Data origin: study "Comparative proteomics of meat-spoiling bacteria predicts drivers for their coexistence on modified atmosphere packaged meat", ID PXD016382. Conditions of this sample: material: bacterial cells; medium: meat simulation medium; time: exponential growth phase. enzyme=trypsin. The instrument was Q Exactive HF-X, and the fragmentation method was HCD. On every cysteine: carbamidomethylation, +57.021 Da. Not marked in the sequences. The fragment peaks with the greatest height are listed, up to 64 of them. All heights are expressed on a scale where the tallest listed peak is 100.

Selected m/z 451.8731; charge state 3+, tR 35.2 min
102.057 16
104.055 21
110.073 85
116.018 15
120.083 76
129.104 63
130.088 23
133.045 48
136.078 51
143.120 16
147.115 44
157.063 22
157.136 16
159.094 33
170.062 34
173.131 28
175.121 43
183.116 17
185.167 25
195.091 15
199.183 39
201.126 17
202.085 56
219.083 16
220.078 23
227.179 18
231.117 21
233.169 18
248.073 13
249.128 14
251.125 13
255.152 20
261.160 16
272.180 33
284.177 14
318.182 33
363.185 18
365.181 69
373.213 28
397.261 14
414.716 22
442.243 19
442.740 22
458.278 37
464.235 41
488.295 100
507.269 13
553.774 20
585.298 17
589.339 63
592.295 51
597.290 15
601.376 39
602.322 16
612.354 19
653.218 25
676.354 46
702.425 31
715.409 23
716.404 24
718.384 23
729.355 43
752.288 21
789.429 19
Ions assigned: y1 at 175.121 | y3 at 363.185 | y4 at 464.235 | y5 at 592.295 | y6 at 729.355 | y6^2 at 365.181 | y7^2 at 414.716 | y9^2 at 553.774 | y10^2 at 597.290 | b2 at 248.073 | a1 at 133.045 | a2 at 220.078 | imm. M at 104.055 | imm. H at 110.073 | imm. F at 120.083
Interpretation: CSMFVHQTMGR
ID confidence: very high
Mods: only the fixed ones | Formula: C55H88N18O16S3 | Theoretical neutral mass: 1352.5788 Da | Matched intensity: 30% | Cleavages seen: 8 of 10 | From protein: NAD(P)/FAD-dependent oxidoreductase (RAK27_01100, A0AAW9JRN5) | Taxon: Carnobacterium maltaromaticum | Measured neutral mass: 1352.597 Da